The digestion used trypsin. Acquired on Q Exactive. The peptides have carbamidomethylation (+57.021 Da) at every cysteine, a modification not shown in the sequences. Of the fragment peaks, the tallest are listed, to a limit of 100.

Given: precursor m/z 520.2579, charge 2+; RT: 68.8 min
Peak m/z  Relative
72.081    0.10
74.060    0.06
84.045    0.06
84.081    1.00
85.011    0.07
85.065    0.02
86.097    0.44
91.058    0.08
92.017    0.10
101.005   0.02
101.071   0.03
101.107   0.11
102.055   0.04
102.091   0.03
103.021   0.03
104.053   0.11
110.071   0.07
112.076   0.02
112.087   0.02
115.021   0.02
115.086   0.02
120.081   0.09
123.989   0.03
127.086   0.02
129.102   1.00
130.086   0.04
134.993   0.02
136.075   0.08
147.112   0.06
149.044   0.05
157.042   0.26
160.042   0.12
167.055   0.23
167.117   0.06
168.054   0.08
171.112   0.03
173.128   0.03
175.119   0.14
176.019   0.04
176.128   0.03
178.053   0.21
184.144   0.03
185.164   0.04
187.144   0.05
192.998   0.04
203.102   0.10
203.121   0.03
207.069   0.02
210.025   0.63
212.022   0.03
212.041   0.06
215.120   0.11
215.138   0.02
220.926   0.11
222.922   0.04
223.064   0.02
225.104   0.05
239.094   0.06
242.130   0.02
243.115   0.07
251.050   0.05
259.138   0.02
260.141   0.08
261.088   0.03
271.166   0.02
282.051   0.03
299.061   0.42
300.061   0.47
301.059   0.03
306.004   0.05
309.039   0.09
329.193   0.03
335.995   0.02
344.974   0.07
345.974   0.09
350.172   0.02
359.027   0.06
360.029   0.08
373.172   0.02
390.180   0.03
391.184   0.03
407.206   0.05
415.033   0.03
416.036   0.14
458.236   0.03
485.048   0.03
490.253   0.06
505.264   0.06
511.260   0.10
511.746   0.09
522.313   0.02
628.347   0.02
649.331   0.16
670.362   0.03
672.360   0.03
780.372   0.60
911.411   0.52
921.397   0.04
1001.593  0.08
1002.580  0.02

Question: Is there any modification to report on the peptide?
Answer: None.

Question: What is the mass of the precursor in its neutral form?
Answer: Subtract 1.00728 from the m/z and multiply the result by 2: 1038.501 Da.

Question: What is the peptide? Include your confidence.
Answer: KMMEIMTR
Confidence: 99%

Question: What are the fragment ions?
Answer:
74.060,T immonium
84.045,E-H2O immonium
84.081,K-NH3 immonium
86.097,L/I immonium
101.107,a1+
102.055,E immonium
104.053,M immonium
112.087,R-NH3 immonium
175.119,y1+
242.130,b2-H2O+
243.115,b2-NH3+
259.138,y2-NH3+
260.141,b2+
373.172,b3-H2O+
390.180,y3-NH3+
391.184,b3+
407.206,y3+
511.746,precursor-NH3++
649.331,y5+
780.372,y6+
911.411,y7+

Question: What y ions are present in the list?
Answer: y1, y3, y5, y6 and y7.

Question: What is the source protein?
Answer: Small ribosomal subunit protein eS1 (RPS3A, P61247, Homo sapiens), residues 167 to 174; the same sequence is also encoded elsewhere (other genes: 2).

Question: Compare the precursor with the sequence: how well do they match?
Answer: The calculated m/z is 520.2585, so the error is -1.1 ppm.